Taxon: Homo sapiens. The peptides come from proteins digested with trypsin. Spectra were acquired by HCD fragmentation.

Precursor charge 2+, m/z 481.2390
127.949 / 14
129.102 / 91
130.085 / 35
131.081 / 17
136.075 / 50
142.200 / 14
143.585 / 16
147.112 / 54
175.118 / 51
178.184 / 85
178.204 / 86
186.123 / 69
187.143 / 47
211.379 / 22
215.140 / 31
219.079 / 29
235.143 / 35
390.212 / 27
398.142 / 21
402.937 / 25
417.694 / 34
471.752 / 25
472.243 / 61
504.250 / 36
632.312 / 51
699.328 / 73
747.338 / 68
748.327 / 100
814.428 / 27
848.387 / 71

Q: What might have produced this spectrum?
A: {"LTDQTNNR": "99%"}

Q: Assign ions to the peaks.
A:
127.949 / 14 ?
129.102 / 91 ?
130.085 / 35 ?
131.081 / 17 ?
136.075 / 50 ?
142.200 / 14 ?
143.585 / 16 ?
147.112 / 54 ?
175.118 / 51 y1
178.184 / 85 ?
178.204 / 86 ?
186.123 / 69 ?
187.143 / 47 a2
211.379 / 22 ?
215.140 / 31 b2
219.079 / 29 ?
235.143 / 35 ?
390.212 / 27 ?
398.142 / 21 ?
402.937 / 25 ?
417.694 / 34 ?
471.752 / 25 ?
472.243 / 61 ?
504.250 / 36 y4
632.312 / 51 y5
699.328 / 73 ?
747.338 / 68 y6
748.327 / 100 ?
814.428 / 27 ?
848.387 / 71 y7